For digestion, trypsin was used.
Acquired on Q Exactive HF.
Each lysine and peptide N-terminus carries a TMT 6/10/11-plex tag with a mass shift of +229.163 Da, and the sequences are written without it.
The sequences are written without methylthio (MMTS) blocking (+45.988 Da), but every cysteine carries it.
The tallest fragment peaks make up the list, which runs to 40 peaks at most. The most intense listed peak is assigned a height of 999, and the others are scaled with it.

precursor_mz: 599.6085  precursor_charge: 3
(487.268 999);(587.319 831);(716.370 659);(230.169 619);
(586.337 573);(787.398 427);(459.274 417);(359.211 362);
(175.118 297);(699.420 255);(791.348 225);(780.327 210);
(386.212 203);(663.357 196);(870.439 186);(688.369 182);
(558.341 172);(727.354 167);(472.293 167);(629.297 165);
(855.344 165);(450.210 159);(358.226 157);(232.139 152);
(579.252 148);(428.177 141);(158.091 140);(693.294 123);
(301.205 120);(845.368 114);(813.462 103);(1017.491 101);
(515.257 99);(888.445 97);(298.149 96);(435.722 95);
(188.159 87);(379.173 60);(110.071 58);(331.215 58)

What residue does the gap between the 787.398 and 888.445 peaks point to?
Gap: 101.047 | Match: threonine (T) | Residue mass: 101.048

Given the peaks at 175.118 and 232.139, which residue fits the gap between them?
Peak-to-peak difference 57.021; matches glycine (G), residue mass 57.021.

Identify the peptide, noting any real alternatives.
- ELDEATESNEAM[Oxidation]GR [99%]

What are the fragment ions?
158.091 (y1-NH3) | 175.118 (y1) | 230.169 (whole tag) | 232.139 (y2) | 331.215 (a1) | 359.211 (b1) | 379.173 (y3) | 386.212 (y4-CH4SO) | 450.210 (y4) | 472.293 (b2) | 515.257 (y5-CH4SO) | 579.252 (y5) | 587.319 (b3) | 629.297 (y6-CH4SO) | 693.294 (y6) | 780.327 (y7) | 787.398 (b5) | 845.368 (y8-CH4SO) | 870.439 (b6-H2O) | 888.445 (b6) | 1017.491 (b7)

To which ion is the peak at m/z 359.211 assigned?
m/z 359.211 represents b1, namely the first residue (E), charge 1+.

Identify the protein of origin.
Myosin-11 (Myh11, O08638, Mus musculus), residues 1906 to 1919 (not unique: other genes encoding it, 1).

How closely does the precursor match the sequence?
m/z (calc) = 599.6105; error = -3.4 ppm.

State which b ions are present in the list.
b1, b2, b3, b5, b6 and b7.